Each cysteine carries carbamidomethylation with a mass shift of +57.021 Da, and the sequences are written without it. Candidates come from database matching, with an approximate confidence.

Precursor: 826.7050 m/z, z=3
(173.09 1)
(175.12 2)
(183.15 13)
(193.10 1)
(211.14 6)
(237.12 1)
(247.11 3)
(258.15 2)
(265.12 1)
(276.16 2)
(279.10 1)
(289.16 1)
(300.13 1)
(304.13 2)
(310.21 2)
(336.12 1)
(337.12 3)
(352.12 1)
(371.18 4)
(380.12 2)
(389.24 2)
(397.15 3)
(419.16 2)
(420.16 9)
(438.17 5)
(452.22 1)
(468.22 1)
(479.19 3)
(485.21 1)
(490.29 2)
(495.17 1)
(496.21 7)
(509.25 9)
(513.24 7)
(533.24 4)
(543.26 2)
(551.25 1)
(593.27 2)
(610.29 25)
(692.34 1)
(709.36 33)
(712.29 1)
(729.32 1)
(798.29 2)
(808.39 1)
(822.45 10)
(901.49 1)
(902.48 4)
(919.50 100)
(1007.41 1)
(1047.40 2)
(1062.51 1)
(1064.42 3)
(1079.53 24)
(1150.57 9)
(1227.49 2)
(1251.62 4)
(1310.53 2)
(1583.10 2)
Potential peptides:
- GGQGNVSEYDGYTACPIVTGYNR | 99%
Precursor mass error: +0.6 ppm
Matched intensity: 85%
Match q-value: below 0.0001
Protein: Sulfide:quinone oxidoreductase, mitochondrial (A0A3Q0KGN3)
Location: 402-424
Organism: Schistosoma mansoni
Measured neutral mass: 2477.093 Da
Residues whose order the peaks leave open: G1-G4, N5-V6, S7-E8, Y9-D10
Identified fragments:
919.50  y8
709.36  y6
610.29  y5
1079.53  y9
183.15  internal PI-CO
822.45  y7
509.25  y4
1150.57  y10
496.21  b6-NH3
513.24  b6
211.14  internal PI
1251.62  y11
371.18  internal CPI
902.48  y8-NH3
1064.42  b11
397.15  b5-NH3
247.11  internal YT-H2O
175.12  y1
310.21  internal PIV
1310.53  b13-H2O
258.15  internal VTG
1047.40  b11-NH3
1227.49  b12
593.27  y5-NH3
173.09  internal TA
265.12  internal YT
495.17  internal SEYD
901.49  y8-H2O
237.12  internal YT-CO
692.34  y6-NH3
452.22  y3
729.32  b8
289.16  y2
1062.51  y9-NH3
712.29  b8-NH3
336.12  internal YDG
1007.41  b10
279.10  internal YD
300.13  b4

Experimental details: Organism: Schistosoma mansoni. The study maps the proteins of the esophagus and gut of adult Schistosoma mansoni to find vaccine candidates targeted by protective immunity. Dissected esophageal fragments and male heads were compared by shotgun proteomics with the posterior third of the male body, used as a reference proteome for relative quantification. Sample details: material: esophageal fragment; time: adult, 45 days after mouse infection. The protease used was trypsin.